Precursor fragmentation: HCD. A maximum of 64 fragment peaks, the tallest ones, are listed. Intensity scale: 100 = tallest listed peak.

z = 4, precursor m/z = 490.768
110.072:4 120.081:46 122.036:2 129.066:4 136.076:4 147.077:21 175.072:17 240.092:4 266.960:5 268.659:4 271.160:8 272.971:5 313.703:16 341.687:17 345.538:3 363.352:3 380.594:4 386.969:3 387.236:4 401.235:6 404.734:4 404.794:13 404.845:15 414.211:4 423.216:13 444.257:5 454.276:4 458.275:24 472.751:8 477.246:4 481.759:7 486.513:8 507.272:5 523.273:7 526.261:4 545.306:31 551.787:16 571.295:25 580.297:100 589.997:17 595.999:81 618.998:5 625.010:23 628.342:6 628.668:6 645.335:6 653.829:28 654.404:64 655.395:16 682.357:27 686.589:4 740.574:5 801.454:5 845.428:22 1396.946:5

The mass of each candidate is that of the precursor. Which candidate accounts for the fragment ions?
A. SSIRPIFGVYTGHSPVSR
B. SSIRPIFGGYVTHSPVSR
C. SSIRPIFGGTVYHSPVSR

Answer: C

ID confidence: high
Fragment ions: 110.072 = H immonium; 120.081 = F immonium; 136.076 = Y immonium; 147.077 = a2; 175.072 = b2; 271.160 = b5²⁺; 341.687 = y6²⁺; 401.235 = b7²⁺; 414.211 = y7-H2O²⁺; 423.216 = y7²⁺; 444.257 = b4; 454.276 = int. SIRP; 458.275 = y4; 472.751 = y8²⁺; 486.513 = p-NH3⁴⁺; 523.273 = y9²⁺; 545.306 = y5; 551.787 = y10²⁺; 571.295 = y11-H2O²⁺; 580.297 = y11²⁺; 595.999 = y16³⁺; 625.010 = y17³⁺; 653.829 = y12²⁺; 682.357 = y6; 801.454 = b7; 845.428 = y7